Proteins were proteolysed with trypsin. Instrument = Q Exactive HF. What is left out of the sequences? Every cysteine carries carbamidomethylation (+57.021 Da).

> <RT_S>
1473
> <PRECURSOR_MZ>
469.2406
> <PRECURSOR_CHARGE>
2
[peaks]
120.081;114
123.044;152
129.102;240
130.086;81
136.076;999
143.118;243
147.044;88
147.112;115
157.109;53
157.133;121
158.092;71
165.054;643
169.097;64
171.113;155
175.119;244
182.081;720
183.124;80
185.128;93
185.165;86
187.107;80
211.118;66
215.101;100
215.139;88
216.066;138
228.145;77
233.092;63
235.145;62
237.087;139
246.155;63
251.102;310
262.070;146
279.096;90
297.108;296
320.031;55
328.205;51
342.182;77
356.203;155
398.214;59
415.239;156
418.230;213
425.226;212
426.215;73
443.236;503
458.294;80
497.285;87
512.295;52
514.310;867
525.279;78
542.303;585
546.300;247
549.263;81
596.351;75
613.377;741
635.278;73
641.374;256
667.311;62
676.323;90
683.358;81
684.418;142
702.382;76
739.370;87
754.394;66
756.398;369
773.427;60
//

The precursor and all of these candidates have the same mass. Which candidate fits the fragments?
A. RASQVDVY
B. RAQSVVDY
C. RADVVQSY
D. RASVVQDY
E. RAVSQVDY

Answer: B

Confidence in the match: secure, 99%
Peak labels: 136.076: immonium Y | 514.310: a5 | 613.377: a6 | 182.081: y1 | 542.303: b5 | 443.236: b4 | 756.398: b7 | 297.108: y2 | 641.374: b6 | 425.226: b4-H2O | 415.239: a4 | 356.203: b3 | 279.096: y2-H2O | 739.370: b7-NH3 | 525.279: b5-NH3 | 228.145: b2 | 211.118: b2-NH3 | 328.205: a3